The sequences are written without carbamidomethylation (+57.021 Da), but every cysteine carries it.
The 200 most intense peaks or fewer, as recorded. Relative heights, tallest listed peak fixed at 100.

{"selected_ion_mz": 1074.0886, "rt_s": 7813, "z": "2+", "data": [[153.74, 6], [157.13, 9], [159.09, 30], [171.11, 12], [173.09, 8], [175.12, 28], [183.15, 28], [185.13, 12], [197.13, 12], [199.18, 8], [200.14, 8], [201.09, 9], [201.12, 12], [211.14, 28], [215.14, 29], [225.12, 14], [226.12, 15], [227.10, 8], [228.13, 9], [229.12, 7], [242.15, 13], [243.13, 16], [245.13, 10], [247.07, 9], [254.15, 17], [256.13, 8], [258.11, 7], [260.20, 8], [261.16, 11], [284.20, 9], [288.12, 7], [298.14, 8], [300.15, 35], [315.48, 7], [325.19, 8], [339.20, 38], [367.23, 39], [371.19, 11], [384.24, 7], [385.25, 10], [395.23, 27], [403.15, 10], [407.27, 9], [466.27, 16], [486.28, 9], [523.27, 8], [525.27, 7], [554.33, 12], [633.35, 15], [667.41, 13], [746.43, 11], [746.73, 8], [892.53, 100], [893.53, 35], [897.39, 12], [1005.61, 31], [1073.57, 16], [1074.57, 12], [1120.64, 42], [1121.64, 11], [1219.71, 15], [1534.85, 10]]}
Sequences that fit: {"ELGLAESDIVDIPQLFFLK": 0.99}
Theoretical neutral mass: 2146.1562 Da; Mass error: +3.0 ppm; Explained intensity: 68%; Bond coverage: 11 of 18; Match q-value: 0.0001; Protein: Protein-arginine deiminase type-1 (PADI1, Q9ULC6); Measured neutral mass: 2146.163 Da; Order not fixed by the main ion series: E1-L2, L4-E6, S7-I9, P13-Q14, L18-K19
Interpreted peaks:
157.13	int(LA-CO)
171.11	int(LG)
173.09	int(AE-CO)
183.15	int(IP-CO)
185.13	int(LA)
201.09	int(AE)
201.12	int(DI-CO)
211.14	int(IP)
215.14	a2+
225.12	b2-H2O+
226.12	int(PQ)
229.12	int(DI)
242.15	int(QL)
243.13	b2+
260.20	y2+
261.16	int(LF)
284.20	int(LGL)
288.12	int(AES)
300.15	b3+
339.20	int(IPQ)
371.19	int(GLAE)
395.23	b4-H2O+
403.15	int(AESD)
407.27	y3+
466.27	b5-H2O+
554.33	y4+
667.41	y5+
746.43	int(PQLFFL)
892.53	y7+
893.53	y7+ iso1
1005.61	y8+
1120.64	y9+
1121.64	y9+ iso1
1219.71	y10+
1534.85	y13+

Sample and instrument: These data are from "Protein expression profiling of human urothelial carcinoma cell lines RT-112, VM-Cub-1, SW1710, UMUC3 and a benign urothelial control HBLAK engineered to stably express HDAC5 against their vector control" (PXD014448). Sample organism: Homo sapiens. Conditions of this sample: strain: RT-112; material: cultured cells; genotype: empty vector control; health: urothelial carcinoma; medium: DMEM GlutaMAX with 10% fetal calf serum. Enzymatic digestion was performed using trypsin. Recorded with HCD fragmentation (instrument: Q Exactive).